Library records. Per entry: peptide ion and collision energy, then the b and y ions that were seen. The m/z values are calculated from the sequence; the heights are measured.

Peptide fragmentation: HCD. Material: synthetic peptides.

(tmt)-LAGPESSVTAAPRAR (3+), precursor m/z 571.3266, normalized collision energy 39
175.119 = 69 = y1
246.156 = 8 = y2
250.159 = 9 = y4^2+
285.677 = 10 = y5^2+
321.196 = 8 = y6^2+
343.254 = 35 = b1
371.720 = 19 = y7^2+
414.291 = 22 = b2
421.254 = 9 = y8^2+
464.770 = 10 = y9^2+
471.313 = 100 = b3
499.310 = 22 = y4
508.286 = 16 = y10^2+
570.347 = 14 = y5
621.333 = 12 = y12^2+
641.384 = 13 = y6
649.844 = 15 = y13^2+
685.363 = 25 = y14^2+
697.408 = 39 = b5
742.432 = 37 = y7
769.430 = 11 = b14^2+
784.440 = 18 = b6
871.472 = 29 = b7

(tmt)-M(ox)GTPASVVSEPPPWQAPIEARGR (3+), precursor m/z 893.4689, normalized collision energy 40
175.119 = 34 = y1
230.143 = 14 = y4^2+
232.140 = 15 = y2
377.206 = 7 = b1
388.242 = 13 = y3
399.733 = 13 = y7^2+
459.279 = 30 = y4
535.275 = 43 = b3
588.321 = 11 = y5
640.847 = 45 = y11^2+
689.373 = 100 = y12^2+
703.365 = 20 = b5
737.899 = 86 = y13^2+
790.397 = 48 = b6
798.458 = 35 = y7
869.495 = 28 = y8
889.465 = 35 = b7
997.554 = 11 = y9
1072.566 = 17 = y20^2+
1075.566 = 11 = b9
1151.601 = 10 = y22^2+
1183.633 = 12 = y10
1204.608 = 17 = b10
1280.686 = 30 = y11
1377.739 = 31 = y12
1474.791 = 24 = y13

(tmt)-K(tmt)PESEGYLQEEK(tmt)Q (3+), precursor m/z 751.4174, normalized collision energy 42
147.076 = 33 = y1
294.218 = 19 = b1^2+
407.265 = 34 = b3^2+
450.781 = 14 = b4^2+
504.334 = 46 = y2
515.303 = 42 = b5^2+
543.813 = 100 = b6^2+
587.428 = 88 = b1
625.345 = 61 = b7^2+
633.377 = 35 = y3
681.887 = 13 = b8^2+
745.916 = 13 = b9^2+
762.419 = 38 = y4
813.523 = 8 = b3
890.478 = 21 = y5
1003.562 = 15 = y6
1029.598 = 8 = b5
1086.620 = 16 = b6
1223.647 = 6 = y8
1249.683 = 11 = b7
1362.767 = 4 = b8

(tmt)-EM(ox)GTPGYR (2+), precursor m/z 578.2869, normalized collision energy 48
175.119 = 100 = y1
338.182 = 7 = y2
359.213 = 50 = b1
395.204 = 4 = y3
492.257 = 83 = y4
506.248 = 3 = b2
563.270 = 5 = b3
593.304 = 5 = y5
650.326 = 28 = y6
664.317 = 5 = b4
761.370 = 2 = b5
818.392 = 3 = b6

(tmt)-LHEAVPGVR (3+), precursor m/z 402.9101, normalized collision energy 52
175.119 = 35 = y1
214.634 = 1 = y4^2+
240.660 = 16 = b2^2+
274.187 = 2 = y2
305.182 = 4 = b3^2+
331.209 = 12 = y3
343.254 = 100 = b1
428.262 = 14 = y4
480.313 = 28 = b2
609.356 = 3 = b3